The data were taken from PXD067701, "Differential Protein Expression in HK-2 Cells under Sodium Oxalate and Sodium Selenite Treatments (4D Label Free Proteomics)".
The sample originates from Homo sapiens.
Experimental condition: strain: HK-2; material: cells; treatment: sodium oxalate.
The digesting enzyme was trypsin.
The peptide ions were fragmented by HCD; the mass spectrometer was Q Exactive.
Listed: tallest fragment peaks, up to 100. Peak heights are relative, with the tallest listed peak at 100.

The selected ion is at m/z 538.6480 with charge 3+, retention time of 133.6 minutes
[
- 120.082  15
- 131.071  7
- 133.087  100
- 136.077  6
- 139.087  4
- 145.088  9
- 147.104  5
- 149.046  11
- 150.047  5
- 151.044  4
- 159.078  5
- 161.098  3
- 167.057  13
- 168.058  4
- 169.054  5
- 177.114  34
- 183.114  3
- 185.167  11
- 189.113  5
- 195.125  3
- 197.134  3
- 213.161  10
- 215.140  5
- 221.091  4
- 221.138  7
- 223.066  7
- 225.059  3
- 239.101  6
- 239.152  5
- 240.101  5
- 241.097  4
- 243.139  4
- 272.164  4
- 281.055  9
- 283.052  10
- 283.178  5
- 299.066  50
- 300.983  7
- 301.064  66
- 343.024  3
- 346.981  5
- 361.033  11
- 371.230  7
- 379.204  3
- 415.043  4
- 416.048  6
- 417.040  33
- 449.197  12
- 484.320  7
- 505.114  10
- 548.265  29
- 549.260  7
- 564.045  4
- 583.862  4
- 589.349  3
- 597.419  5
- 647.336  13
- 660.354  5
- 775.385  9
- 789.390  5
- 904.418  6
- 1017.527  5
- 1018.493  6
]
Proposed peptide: IVLTGILEQVVNC(+57.02)R
Assignment confidence: confident, 99%
Chemical formula: C70H124N20O21S
Cleavages seen: 7 of 13
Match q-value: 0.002
Protein's organism: Homo sapiens
Precursor neutral mass: 1612.922 Da
Peptide ends: one end was not made by the enzyme
Order not fixed by the main ion series: I1-V2, L3-G5, L7-E8, N12-R14
Fragment matches: 548.27 -> y4, 647.34 -> y5, 449.20 -> y3, 185.17 -> a2, 213.16 -> b2, 775.39 -> y6, 484.32 -> b5, 1017.53 -> y8